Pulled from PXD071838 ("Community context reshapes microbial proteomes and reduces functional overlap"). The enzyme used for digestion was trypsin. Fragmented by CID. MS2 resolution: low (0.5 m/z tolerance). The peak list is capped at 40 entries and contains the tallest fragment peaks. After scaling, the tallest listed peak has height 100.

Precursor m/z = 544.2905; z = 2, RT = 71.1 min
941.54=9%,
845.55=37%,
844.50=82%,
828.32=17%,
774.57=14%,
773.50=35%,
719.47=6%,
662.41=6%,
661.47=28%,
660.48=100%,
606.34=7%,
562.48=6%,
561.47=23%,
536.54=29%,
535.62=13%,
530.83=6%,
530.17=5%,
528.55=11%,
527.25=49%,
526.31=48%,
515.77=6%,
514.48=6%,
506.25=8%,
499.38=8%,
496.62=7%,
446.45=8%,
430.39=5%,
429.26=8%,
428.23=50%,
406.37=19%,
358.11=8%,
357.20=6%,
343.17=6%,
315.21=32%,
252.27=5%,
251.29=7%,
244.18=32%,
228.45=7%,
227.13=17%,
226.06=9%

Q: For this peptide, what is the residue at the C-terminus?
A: The residue is lysine (K).

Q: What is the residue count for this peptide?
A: Length: 9 residues.

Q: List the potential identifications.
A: DQAIVDWLK
Assignment confidence: confident, 99%

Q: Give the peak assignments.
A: y_3 +WLK (446.45); y_4 +D (561.47); y_5 +V (660.48); y_6 +I (773.50); y_7 +A (844.50); b_2 +DQ (244.18); b_3 +A (315.21); b_4 +I (428.23); b_5 +V (527.25); b_7 +DW (828.32); b_8 +L (941.54); b_2-H2O (226.06); b_2-NH3 (227.13); a_5 (499.38); prec-H2O^2 (535.62); y_4 isotope (562.48); y_5 isotope (661.47); y_6 isotope (774.57); y_7 isotope (845.55)

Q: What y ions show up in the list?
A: y3, y4, y5, y6 and y7.